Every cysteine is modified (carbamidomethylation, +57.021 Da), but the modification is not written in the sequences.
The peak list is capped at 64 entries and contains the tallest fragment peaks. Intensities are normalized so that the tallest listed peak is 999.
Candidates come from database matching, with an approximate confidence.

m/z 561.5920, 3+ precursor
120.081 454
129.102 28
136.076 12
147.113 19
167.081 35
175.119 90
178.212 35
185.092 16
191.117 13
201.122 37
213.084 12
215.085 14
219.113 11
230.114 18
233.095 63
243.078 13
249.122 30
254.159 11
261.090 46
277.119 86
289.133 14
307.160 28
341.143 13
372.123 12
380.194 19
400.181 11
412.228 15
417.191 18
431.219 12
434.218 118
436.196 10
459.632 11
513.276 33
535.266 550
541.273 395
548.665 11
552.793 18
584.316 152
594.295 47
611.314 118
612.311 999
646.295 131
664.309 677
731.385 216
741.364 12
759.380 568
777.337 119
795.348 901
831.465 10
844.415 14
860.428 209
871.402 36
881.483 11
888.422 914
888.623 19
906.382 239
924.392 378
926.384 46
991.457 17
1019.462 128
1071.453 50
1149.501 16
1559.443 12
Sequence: RPASEAFEMETQMR
Match probability: 0.99
Modified residues: none
Mass error: -0.6 ppm
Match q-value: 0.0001
From protein: CD2 antigen cytoplasmic tail-binding protein 2 homolog (LOC113496514, A0A7E5VT85)
Protein positions: 4-17
Protein's organism: Trichoplusia ni
Residues whose order the peaks leave open: R1-P2, A3-S4, Q12-M13
Peaks accounted for:
120.081 454 F immonium
129.102 28 ?
136.076 12 ?
147.113 19 ?
167.081 35 ?
175.119 90 y1
178.212 35 ?
185.092 16 ?
191.117 13 internal-AF-28
201.122 37 ?
213.084 12 ?
215.085 14 ?
219.113 11 internal-AF
230.114 18 internal-TQ
233.095 63 internal-EM-28
243.078 13 internal-EM-18
249.122 30 internal-FE-28
254.159 11 b2
261.090 46 internal-EM
277.119 86 internal-FE
289.133 14 y2-17
307.160 28 ?
341.143 13 ?
372.123 12 ?
380.194 19 b7(2+)
400.181 11 ?
412.228 15 b4
417.191 18 y3-17
431.219 12 ?
434.218 118 y3
436.196 10 b8-17(2+)
459.632 11 ?
513.276 33 a5
535.266 550 y4
541.273 395 b5
548.665 11 ?
552.793 18 ?
584.316 152 a6
594.295 47 b6-18
611.314 118 ?
612.311 999 b6
646.295 131 y5-18
664.309 677 y5
731.385 216 a7
741.364 12 b7-18
759.380 568 b7
777.337 119 y6-18
795.348 901 y6
831.465 10 ?
844.415 14 ?
860.428 209 a8
871.402 36 b8-17
881.483 11 ?
888.422 914 b8
888.623 19 ?
906.382 239 y7-18
924.392 378 y7
926.384 46 ?
991.457 17 ?
1019.462 128 b9
1071.453 50 y8
1149.501 16 ?
1559.443 12 ?

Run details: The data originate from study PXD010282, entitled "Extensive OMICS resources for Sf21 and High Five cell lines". The study covers Spodoptera frugiperda and Trichoplusia ni. Conditions of this sample: strain: High Five; material: cells; extract: tryptic peptides, high pH reversed-phase prefractionated; method: MaxQuant Andromeda peak list, HCD FTMS. Digestion enzyme: trypsin. The peak lists were processed by MaxQuant, which moves fragments of known charge to their 1+ m/z.